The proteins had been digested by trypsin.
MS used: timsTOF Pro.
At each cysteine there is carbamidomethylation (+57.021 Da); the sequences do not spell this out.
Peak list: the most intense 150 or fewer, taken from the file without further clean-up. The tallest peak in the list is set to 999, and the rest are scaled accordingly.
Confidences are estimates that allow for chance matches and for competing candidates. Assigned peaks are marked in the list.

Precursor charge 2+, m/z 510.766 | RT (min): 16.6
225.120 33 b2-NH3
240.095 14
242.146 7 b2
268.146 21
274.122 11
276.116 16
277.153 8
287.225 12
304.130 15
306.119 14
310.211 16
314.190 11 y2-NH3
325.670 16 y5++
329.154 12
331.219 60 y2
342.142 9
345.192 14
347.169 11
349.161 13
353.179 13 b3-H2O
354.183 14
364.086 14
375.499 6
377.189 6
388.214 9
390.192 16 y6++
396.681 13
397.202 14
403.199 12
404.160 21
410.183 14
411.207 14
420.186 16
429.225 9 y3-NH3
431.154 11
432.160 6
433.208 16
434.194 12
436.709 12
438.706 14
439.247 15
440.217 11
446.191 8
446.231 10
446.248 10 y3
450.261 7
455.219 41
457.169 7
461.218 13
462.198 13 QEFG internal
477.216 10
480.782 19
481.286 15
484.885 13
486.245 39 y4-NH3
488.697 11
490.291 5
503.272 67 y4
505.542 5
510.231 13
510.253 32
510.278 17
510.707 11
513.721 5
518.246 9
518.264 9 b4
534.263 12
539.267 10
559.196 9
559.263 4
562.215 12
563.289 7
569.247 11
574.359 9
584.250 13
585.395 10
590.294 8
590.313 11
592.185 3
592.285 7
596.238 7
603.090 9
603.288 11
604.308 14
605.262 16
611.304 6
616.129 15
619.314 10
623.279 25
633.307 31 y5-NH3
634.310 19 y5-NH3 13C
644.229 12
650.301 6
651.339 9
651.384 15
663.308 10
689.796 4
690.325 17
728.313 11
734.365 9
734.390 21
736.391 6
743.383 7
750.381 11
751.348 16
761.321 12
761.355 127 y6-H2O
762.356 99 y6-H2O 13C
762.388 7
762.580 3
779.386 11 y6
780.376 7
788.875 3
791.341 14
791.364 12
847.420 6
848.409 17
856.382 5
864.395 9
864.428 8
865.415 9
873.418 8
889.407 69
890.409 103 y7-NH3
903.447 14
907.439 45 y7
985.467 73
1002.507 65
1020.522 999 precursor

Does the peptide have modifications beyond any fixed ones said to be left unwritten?
Nope.

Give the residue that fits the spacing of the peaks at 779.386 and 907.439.
Between the peaks lies a gap of 128.053, matching glutamine (Q), for which the residue mass is 128.059.

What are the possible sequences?
LQEFGDRR [high]